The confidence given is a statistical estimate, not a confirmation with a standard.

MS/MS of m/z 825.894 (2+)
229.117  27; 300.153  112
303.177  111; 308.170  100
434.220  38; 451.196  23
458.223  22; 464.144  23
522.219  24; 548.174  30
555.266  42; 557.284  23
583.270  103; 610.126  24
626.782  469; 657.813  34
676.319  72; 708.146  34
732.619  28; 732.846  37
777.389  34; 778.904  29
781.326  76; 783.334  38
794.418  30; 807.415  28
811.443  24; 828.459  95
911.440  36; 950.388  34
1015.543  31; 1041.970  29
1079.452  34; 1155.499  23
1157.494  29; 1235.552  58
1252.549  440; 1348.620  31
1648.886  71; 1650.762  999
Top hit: ADLVPEDLQDHDQR
Confidence: very strong
Theoretical neutral mass: 1649.7645 Da | Bonds covered: 7 of 13 | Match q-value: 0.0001 | Protein match: AraC-family transcriptional regulator (CCNA_00673, A0A0H3C7J2) | Location: 32-45 | Species: Caulobacter vibrioides | Observed mass: 1649.773 Da | Stretches of unproven order: A1-D2, E6-D7, L8-D10, H11-D12, Q13-R14
Ions assigned: DL internal = 229.12 | b_3 = 300.15 | y_2 = 303.18 | y_4 = 555.27 | PEDLQ internal = 583.27 | y_10(2+) = 626.78 | y_11(2+) = 676.32 | y_12(2+) = 732.85 | y_6-NH3 = 781.33 | y_7 = 911.44 | y_9 = 1155.50 | y_10-NH3 = 1235.55 | y_10 = 1252.55 | b_12 = 1348.62 | p = 1650.76

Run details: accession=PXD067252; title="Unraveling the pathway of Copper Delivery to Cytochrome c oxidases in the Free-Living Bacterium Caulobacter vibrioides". Species: Caulobacter vibrioides NA1000. Recorded for this sample: strain: NA1000; material: whole cells. Protein digestion was performed with trypsin. Instrument of acquisition: timsTOF Pro.